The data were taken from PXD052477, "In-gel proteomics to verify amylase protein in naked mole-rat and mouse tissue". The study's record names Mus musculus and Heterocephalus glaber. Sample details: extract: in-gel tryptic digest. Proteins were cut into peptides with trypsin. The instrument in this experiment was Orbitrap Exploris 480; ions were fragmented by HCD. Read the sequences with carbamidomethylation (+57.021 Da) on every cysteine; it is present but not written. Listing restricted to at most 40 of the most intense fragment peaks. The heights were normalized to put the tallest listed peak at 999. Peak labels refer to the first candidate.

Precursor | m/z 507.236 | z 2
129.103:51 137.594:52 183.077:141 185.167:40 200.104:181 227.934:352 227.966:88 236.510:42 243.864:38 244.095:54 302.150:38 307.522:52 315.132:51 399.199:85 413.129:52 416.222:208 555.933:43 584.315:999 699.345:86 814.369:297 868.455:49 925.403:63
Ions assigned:
416.222: y(4)+
584.315: y(6)+
699.345: y(7)+
814.369: y(8)+
200.104: b(2)+
315.132: b(3)+
302.150: y(3)-NH3+
399.199: y(4)-NH3+
925.403: y(9)-NH3+
183.077: b(2)-NH3+
413.129: b(4)-NH3+
244.095: int(QD)
Match: AQDDPAPGSR (probable)
Chemical formula: C40H64N14O17
Theoretical neutral mass: 1012.4574 Da
Share of listed intensity explained: 74%
Bond coverage: 4 of 9
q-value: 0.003
Species: Heterocephalus glaber
Measured neutral mass: 1012.457 Da
Specificity: one end was not made by the enzyme
Stretches of unproven order: A1-Q2, P5-A6, P7-R10